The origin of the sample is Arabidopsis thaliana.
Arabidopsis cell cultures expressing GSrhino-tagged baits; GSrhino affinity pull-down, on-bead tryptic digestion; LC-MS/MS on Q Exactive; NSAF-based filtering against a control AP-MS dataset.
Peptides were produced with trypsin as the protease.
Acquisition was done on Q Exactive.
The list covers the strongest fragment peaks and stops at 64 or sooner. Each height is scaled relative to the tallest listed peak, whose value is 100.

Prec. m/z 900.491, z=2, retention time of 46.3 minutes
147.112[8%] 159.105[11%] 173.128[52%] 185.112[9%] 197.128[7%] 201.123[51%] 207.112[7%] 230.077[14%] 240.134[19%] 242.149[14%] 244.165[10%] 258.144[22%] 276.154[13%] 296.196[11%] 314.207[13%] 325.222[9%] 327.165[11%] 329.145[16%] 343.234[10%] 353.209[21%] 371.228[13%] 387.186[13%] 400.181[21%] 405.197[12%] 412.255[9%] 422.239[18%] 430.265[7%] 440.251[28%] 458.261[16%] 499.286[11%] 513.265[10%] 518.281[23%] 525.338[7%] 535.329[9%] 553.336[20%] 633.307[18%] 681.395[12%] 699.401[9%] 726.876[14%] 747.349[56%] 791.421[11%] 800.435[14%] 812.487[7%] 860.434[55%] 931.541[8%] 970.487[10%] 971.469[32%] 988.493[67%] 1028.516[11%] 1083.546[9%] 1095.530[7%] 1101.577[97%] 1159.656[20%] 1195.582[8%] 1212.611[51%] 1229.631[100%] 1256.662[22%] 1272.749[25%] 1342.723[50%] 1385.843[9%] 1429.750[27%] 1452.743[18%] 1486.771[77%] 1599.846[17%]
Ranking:
1. SLLGSIQLQINDLEEK (confident, 99%)
PTMs: none; Elemental formula: C78H134N20O28; Theoretical neutral mass: 1798.9676 Da; Source protein: Kinetochore protein NDC80 homolog (NDC80, Q9M1G5); Protein's organism: Arabidopsis thaliana
What each peak is: 147.112 -> y(1), 173.128 -> a(2), 201.123 -> b(2), 230.077 -> internal ND, 242.149 -> internal IQ, 258.144 -> y(2)-H2O, 276.154 -> y(2), 296.196 -> b(3)-H2O, 314.207 -> b(3), 343.234 -> a(4), 371.228 -> b(4), 387.186 -> y(3)-H2O, 405.197 -> y(3), 430.265 -> a(5), 440.251 -> b(5)-H2O, 458.261 -> b(5), 518.281 -> y(4), 553.336 -> b(6)-H2O, 633.307 -> y(5), 681.395 -> b(7)-H2O, 699.401 -> b(7), 747.349 -> y(6), 791.421 -> y(14)-H2O++, 800.435 -> y(14)++, 812.487 -> b(8), 860.434 -> y(7), 970.487 -> y(8)-H2O, 971.469 -> y(8)-NH3, 988.493 -> y(8), 1101.577 -> y(9), 1212.611 -> y(10)-NH3, 1229.631 -> y(10), 1342.723 -> y(11), 1429.750 -> y(12), 1486.771 -> y(13), 1599.846 -> y(14)